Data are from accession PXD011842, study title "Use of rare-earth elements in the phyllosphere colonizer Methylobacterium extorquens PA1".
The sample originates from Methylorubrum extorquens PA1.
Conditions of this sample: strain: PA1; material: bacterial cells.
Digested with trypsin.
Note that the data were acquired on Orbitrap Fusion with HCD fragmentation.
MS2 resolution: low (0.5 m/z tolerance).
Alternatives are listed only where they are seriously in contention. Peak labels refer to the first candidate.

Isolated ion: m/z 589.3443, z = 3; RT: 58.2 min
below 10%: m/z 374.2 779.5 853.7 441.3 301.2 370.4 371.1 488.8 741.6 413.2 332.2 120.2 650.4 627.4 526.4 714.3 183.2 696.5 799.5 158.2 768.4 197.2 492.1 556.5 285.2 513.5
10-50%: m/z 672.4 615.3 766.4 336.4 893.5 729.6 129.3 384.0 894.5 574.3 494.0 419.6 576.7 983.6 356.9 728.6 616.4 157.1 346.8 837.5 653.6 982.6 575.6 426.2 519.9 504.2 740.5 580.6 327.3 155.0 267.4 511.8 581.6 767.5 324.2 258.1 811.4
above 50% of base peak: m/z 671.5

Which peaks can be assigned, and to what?
671.5,y(6)
672.4,y(6)+i
336.4,y(6)²⁺
574.3,y(5)
157.1,a(2) or y(1)-H2O
982.6,b(9)
740.5,b(7)
374.2,y(3)
853.7,b(8)
627.4,b(6)
492.1,b(9)²⁺
285.2,y(2)-H2O

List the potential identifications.
IADKQAILEIPTVAQR (confidence 99%)